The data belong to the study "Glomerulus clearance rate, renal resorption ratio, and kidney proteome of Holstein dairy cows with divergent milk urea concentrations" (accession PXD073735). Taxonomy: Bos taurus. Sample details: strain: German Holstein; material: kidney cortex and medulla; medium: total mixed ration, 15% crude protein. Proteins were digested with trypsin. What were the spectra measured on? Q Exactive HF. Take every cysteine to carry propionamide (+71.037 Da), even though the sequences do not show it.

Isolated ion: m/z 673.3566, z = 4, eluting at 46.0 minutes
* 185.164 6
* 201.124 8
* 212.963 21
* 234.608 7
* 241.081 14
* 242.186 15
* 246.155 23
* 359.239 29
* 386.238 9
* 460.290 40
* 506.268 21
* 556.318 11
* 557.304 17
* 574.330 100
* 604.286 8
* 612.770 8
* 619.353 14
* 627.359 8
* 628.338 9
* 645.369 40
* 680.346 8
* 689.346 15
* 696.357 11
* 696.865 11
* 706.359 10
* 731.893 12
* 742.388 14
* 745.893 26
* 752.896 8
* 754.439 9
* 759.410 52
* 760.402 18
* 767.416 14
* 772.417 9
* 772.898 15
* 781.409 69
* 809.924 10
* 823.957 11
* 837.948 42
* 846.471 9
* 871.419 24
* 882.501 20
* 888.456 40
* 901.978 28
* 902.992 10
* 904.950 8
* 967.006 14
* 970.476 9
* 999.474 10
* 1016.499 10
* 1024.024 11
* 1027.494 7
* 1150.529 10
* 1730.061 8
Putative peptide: AVLKIDNQCPSHLAIQENANTLAR 99%
PTMs: only the fixed ones; Chemical formula: C114H192N36O37S; Calculated monoisotopic mass: 2689.3970 Da; Precursor mass error: +0.1 ppm; Bond coverage: 13 of 23; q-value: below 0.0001; Protein: Fructose-bisphosphate aldolase B (ALDOB, Q3T0S5); Order not shown by the fragments: A1-N7, C9-H12, A23-R24
Fragment assignments:
246.155,y2
359.239,y3
460.290,y4
574.330,y5
645.369,y6
759.410,y7
888.456,y8
1016.499,y9
904.950,y16++
754.439,b7
882.501,b8
689.346,b12++
745.893,b13++
781.409,b14++
837.948,b15++
901.978,b16++
706.359,b19+++
556.318,y5-H2O
557.304,y5-NH3
627.359,y6-H2O
628.338,y6-NH3
742.388,y7-NH3
871.419,y8-NH3
999.474,y9-NH3
760.402,y14-H2O++
680.346,b12-H2O++
772.417,b14-H2O++
772.898,b14-NH3++
242.186,internal LK
506.268,internal PSHLA
619.353,internal PSHLAI